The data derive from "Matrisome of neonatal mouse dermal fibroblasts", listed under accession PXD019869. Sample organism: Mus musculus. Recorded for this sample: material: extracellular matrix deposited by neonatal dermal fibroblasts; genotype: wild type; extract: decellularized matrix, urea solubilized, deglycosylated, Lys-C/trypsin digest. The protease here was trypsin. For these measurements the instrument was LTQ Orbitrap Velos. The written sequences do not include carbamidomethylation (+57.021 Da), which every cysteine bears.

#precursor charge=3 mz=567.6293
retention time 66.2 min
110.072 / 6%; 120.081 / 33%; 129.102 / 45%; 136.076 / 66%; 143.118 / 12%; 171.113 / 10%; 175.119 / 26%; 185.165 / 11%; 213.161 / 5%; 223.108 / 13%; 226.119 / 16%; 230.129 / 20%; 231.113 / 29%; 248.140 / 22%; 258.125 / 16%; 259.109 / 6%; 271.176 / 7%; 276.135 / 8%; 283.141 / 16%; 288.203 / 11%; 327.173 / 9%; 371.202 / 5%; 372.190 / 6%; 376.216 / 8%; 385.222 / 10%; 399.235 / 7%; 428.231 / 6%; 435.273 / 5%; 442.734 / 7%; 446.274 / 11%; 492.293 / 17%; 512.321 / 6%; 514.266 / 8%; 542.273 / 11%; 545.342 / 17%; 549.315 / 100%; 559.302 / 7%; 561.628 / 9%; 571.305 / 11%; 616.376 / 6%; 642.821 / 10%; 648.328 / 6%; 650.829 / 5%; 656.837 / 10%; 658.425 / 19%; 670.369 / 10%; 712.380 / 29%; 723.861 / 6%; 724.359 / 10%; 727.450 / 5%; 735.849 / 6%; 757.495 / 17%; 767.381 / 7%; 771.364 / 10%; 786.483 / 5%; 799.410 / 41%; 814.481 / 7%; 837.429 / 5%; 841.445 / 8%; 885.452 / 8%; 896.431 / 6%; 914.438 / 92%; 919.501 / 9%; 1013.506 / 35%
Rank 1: QFLGNKVDSYGGFLR
Match probability: 0.99
PTMs: none; Chemical formula: C78H117N21O22; Monoisotopic mass: 1699.8682 Da; Mass error: -1.3 ppm; Backbone bonds with an ion: 12 of 14; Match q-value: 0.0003; Protein: Basement membrane-specific heparan sulfate proteoglycan core protein (Hspg2, Q05793); Protein's organism: Mus musculus; Order taken from the database: Q1-F2, G4-N5
Marked peaks:
F immonium	120.081
Y immonium	136.076
int LG-28	143.118
int LG	171.113
y1	175.119
a2	248.140
b2-18	258.125
b2-17	259.109
y2-17	271.176
b2	276.135
y2	288.203
b3-17	372.190
b7-18^2	385.222
int GNKV	399.235
b4-18	428.231
y3	435.273
b8-18^2	442.734
y4	492.293
b5-18	542.273
y5	549.315
precursor-18^3	561.628
y10^2	571.305
y12-17^2	648.328
y12^2	656.837
b6-18	670.369
y6	712.380
y7	799.410
b8-17	885.452
y8-18	896.431
y8	914.438
y9	1013.506